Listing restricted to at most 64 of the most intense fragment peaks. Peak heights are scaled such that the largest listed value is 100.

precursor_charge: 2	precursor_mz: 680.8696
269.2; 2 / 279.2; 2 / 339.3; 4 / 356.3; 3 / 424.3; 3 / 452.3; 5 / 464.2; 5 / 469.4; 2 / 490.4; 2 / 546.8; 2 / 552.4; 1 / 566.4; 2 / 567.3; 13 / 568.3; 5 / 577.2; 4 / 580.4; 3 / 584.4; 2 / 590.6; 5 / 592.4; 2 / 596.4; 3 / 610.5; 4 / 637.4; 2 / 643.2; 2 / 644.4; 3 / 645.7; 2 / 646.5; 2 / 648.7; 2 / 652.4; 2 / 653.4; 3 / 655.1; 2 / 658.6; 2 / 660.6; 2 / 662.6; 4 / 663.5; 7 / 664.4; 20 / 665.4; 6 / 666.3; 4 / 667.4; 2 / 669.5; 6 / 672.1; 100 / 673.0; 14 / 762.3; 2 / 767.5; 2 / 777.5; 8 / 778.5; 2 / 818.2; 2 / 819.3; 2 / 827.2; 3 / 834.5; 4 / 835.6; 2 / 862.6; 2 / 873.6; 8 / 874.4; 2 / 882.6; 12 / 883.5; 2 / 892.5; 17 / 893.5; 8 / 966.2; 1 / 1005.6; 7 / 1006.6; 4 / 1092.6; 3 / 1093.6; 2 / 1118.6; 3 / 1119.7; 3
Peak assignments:
- 672.1: parent-H2O++
- 664.4: y5
- 892.5: y7
- 567.3: b5-NH3
- 893.5: y7 isotope
- 777.5: y6
- 1005.6: y8
- 665.4: y5 isotope
- 464.2: y3
- 452.3: b4-NH3
- 568.3: b5-NH3 isotope
- 1006.6: y8 isotope
- 339.3: b3-NH3
- 1118.6: y9
- 356.3: b3
- 778.5: y6 isotope
- 566.4: b5-H2O
- 767.5: b7-NH3
Candidates, best first:
- QNLIDISIWMK (99%)
Mass error: +1.9 ppm | Bond coverage: 6 of 10 | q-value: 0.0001 | Protein match: Uncharacterized protein (A0A8W8IAR9) | Measured neutral mass: 1359.725 Da

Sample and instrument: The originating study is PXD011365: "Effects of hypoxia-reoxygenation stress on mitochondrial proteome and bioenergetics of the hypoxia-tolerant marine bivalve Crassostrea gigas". The sample derives from Magallana gigas. Conditions of this sample: material: gill mitochondria; extract: phosphoprotein-enriched mitochondrial proteins. Peptides were produced with trypsin as the protease. Fragment tolerance: 0.5 m/z.